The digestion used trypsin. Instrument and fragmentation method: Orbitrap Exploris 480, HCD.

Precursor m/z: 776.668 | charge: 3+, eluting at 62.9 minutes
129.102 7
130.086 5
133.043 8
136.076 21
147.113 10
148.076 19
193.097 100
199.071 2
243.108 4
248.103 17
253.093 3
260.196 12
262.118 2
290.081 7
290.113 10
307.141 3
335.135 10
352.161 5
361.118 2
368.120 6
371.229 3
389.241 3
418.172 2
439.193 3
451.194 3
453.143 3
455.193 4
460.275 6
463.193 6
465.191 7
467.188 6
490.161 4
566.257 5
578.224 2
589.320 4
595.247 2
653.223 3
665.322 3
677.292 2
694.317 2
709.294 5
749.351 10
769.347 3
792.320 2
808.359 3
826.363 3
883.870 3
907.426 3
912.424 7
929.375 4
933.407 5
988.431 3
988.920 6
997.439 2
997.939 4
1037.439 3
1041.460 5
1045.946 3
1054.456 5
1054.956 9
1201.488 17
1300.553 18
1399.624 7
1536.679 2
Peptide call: (+57.02)-YNQVDDHVVC(+57.02)EYC(+57.02)EAEIK
Confidence: probable, 85%
Alternatives: none
Cleavages seen: 17 of 17; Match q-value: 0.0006; Measured neutral mass: 2326.982 Da; Order taken from the database: none
Annotated peaks:
ion	m/z
y1-H2O+	129.10
y1-NH3+	130.09
imm C(cam)	133.04
imm Y	136.08
y1+	147.11
a1+	193.10
NQ internal	243.11
DH internal	253.09
y2+	260.20
C(+57.02)E internal	290.08
a2+	307.14
b2+	335.14
DHV internal	352.16
C(+57.02)EA internal	361.12
DDH internal	368.12
y3-H2O+	371.23
y3+	389.24
C(+57.02)EY internal	453.14
y4+	460.28
b3+	463.19
b7++	465.19
VDDH internal	467.19
C(+57.02)EAE internal	490.16
y5+	589.32
b5+	677.29
y6+	749.35
b6+	792.32
y13++	826.36
y14++	883.87
y7+	912.42
b7+	929.38
y15++	933.41
y16-H2O++	988.43
y16-NH3++	988.92
y16++	997.44
y16++ isotope	997.94
y8+	1041.46
y17-NH3++	1045.95
y17++	1054.46
y17++ isotope	1054.96
y9+	1201.49
y10+	1300.55
y11+	1399.62
y12+	1536.68